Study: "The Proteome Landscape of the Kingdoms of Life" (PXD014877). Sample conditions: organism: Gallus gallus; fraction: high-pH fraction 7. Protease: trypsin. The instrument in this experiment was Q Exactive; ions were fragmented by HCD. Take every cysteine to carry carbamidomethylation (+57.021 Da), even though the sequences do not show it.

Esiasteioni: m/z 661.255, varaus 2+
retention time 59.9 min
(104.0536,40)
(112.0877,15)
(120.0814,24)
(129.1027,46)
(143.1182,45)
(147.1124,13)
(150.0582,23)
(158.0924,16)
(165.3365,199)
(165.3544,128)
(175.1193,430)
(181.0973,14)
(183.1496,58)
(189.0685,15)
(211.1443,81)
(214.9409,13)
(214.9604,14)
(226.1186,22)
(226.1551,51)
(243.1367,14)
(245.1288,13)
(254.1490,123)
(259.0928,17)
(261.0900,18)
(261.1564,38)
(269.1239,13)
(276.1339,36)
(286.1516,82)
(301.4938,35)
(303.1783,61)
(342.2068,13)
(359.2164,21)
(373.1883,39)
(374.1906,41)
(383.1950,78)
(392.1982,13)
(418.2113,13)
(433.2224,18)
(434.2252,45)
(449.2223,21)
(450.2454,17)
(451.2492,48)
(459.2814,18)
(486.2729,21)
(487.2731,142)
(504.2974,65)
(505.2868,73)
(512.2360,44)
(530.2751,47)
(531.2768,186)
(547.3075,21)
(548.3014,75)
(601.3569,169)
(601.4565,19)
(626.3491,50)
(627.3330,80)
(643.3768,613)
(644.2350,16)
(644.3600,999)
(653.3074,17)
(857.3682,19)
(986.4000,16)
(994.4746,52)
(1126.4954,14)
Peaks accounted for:
104.0536,imm(M)
120.0814,imm(F)
129.1027,y1-H2O
147.1124,y1
189.0685,b2
261.1564,y2
392.1982,y3
449.2223,y4
653.3074,y6
857.3682,y8
986.4000,y9
Best candidate: MGM[Oxidation]EGM[Oxidation]GFGMNK, probability 80%; M[Oxidation]GMEGM[Oxidation]GFGMNK, probability 5%
From protein: Heterogeneous nuclear ribonucleoprotein M (HNRNPM, A0A8V1AIA0) | Position in protein: 369-380 | Protein's organism: Gallus gallus | Precursor neutral mass: 1320.495 Da